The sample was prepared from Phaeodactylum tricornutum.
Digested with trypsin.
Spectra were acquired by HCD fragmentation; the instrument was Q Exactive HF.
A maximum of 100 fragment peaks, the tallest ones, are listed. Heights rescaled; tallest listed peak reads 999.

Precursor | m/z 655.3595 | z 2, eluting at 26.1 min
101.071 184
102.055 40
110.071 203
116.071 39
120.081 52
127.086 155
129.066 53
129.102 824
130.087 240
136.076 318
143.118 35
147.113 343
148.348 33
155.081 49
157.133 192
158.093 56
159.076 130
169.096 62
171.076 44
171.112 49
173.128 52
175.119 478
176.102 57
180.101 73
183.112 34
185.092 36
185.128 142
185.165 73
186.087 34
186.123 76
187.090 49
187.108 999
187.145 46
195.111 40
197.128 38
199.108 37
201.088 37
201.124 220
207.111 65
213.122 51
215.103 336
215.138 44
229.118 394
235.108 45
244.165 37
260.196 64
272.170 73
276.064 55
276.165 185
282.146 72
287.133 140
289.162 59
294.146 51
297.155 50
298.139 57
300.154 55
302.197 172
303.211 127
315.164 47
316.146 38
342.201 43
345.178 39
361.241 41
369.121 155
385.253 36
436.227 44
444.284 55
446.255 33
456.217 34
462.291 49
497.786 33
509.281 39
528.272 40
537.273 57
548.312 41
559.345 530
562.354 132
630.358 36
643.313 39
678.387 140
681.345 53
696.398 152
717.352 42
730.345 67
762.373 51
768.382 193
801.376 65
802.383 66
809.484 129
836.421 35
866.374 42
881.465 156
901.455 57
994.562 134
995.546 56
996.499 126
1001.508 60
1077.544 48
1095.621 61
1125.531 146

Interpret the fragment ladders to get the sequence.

At charge 2+, a precursor m/z of 655.3595 gives a neutral mass of 1308.704 Da.

y series, reading in from the C-terminus, initial value water plus a proton (19.018):
y1 147.113: +128.095 = K
y2 260.196: +113.083 = L/I
y3 361.241: +101.045 = T
y4 462.291: +101.050 = T
y5 559.345: +97.054 = P
y6 696.398: +137.053 = H
y7 809.484: +113.086 = L/I
y9 994.562: +185.078 = possibly A + N, or G + Q (order not shown)
y10 1095.621: +101.059 = T
Spacing between the final y ion and MH+: 214.09 = possibly D + V (order not shown)

b series, reading in from the N-terminus, initial value a proton (1.007):
b2 215.103: +214.096 = possibly D + V (order not shown)
b3 316.146: +101.043 = T

What the steps support is <gap 214.096>T<gap 185.078>LHPTTLK; they leave the rest open. L = Leu or Ile.

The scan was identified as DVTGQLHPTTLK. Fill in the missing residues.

DV accounts for the 214.096 gap (calc. 214.095).
GQ accounts for the 185.078 gap (calc. 185.080).
The whole peptide comes to 1308.704 Da, against 1308.704 measured.

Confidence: 99%
Peak annotations:
| m/z | ion |
|---|---|
| 101.071 | imm. Q |
| 110.071 | imm. H |
| 129.102 | y1-H2O |
| 130.087 | y1-NH3 |
| 147.113 | y1 |
| 187.108 | a2 |
| 215.103 | b2 |
| 260.196 | y2 |
| 282.146 | int PTT-H2O |
| 287.133 | int TGQ |
| 298.139 | b3-H2O |
| 300.154 | int PTT |
| 316.146 | b3 |
| 361.241 | y3 |
| 436.227 | int GQLH |
| 444.284 | y4-H2O |
| 462.291 | y4 |
| 497.786 | y9++ |
| 548.312 | y10++ |
| 559.345 | y5 |
| 678.387 | y6-H2O |
| 696.398 | y6 |
| 809.484 | y7 |
| 994.562 | y9 |
| 1095.621 | y10 |